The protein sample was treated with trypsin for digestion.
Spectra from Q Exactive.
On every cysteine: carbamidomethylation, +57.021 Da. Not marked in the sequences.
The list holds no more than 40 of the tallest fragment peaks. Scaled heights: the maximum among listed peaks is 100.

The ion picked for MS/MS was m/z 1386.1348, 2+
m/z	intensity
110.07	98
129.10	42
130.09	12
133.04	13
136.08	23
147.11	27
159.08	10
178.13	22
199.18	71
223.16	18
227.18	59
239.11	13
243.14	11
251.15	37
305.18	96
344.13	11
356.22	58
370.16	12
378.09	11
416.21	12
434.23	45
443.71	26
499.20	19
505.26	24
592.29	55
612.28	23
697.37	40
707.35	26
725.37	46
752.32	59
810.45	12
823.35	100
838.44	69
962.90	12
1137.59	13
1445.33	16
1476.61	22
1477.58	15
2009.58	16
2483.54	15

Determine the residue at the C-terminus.
Lysine, written K.

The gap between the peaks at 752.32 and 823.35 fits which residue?
Taking the difference yields 71.03, in agreement with alanine (A), residue mass 71.04.

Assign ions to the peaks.
y1 +K at 147.11, y3 +GT at 305.18, y4 +E at 434.23, y5 +A at 505.26, y6 +S at 592.29, y7 +C at 752.32, y8 +A at 823.35, y13 at 1476.61, b2 +LI at 227.18, b3 +E at 356.22, b6 +MTH at 725.37, b7 +L at 838.44, y1-H2O at 129.10, y1-NH3 at 130.09, y4-H2O at 416.21, b6-H2O at 707.35, a2 at 199.18, a6 at 697.37, internal-SA at 159.08, internal-HL-CO at 223.16, internal-TH at 239.11, internal-IE at 243.14, internal-HL at 251.15, internal-MTH at 370.16, internal-CCG at 378.09, internal-EMTH at 499.20, immonium H at 110.07, immonium C(cam) at 133.04, immonium Y at 136.08

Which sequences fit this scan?
#1 LIEMTHLNETLYCCGIACSAEGTK (99%)

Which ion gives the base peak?
Ion: y8. m/z: 823.35. Corresponds to the last 8 residues (ACSAEGTK), charge 1+.

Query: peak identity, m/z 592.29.
What appears at m/z 592.29 is y6, namely the last 6 residues (SAEGTK), charge 1+.

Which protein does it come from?
4-hydroxybutyryl-CoA dehydratase/vinylacetyl-CoA-Delta-isomerase (HMPREF9195_01869, A0AA87NQI7, Treponema medium), residues 330 to 353.

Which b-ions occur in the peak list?
b2, b3, b6 and b7.